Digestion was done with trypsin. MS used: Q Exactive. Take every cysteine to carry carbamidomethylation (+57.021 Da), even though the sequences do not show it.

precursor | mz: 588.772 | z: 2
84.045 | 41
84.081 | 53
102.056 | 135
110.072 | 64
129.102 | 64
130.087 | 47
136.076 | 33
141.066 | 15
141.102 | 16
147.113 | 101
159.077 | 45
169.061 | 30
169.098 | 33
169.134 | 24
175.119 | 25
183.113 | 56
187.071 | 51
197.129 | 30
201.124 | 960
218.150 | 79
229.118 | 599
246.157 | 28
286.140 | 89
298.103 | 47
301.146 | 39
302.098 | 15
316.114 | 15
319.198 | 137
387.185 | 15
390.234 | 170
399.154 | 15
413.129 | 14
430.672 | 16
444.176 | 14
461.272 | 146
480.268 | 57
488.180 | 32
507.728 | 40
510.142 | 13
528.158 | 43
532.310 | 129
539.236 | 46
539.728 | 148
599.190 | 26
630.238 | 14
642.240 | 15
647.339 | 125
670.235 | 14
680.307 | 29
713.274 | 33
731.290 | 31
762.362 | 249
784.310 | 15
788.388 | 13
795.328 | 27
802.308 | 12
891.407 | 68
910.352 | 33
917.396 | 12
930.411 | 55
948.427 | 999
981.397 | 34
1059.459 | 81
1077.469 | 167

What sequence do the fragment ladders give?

The uncharged mass of the precursor at m/z 588.772 (2+) is 1175.529 Da.

y series, C-terminal end first, starting from the mass of water plus a proton (19.018):
y1 147.113: +128.095 = K
y2 218.150: +71.037 = A
y3 319.198: +101.048 = T
y4 390.234: +71.036 = A
y5 461.272: +71.038 = A
y6 532.310: +71.038 = A
y7 647.339: +115.029 = D
y8 762.362: +115.023 = D
y9 891.407: +129.045 = E
y10 948.427: +57.020 = G
y11 1077.469: +129.042 = E
The last y ion falls 99.07 short of MH+, which corresponds to V

Stepping through the b ions from the N-terminus, beginning from a proton (1.007):
b2 229.118: +228.111 = a gap that fits D + L/I, or E + V, or M + P (order open)
b3 286.140: +57.022 = G

The match is the peptide VEGEDDAAATAK. Its calculated mass is 1175.531 Da.

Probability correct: 99%
Peak assignments: 84.045 imm(E-H2O), 84.081 imm(K-NH3), 102.056 imm(E), 129.102 y1-H2O, 130.087 y1-NH3, 147.113 y1, 159.077 int. EG-CO, 169.061 int. EG-H2O, 187.071 int. EG, 201.124 a2, 218.150 y2, 229.118 b2, 286.140 b3, 298.103 int. EGE-H2O, 302.098 int. GED, 316.114 int. EGE, 319.198 y3, 390.234 y4, 461.272 y5, 532.310 y6, 539.236 y11(2+), 647.339 y7, 762.362 y8, 891.407 y9, 930.411 y10-H2O, 948.427 y10, 1059.459 y11-H2O, 1077.469 y11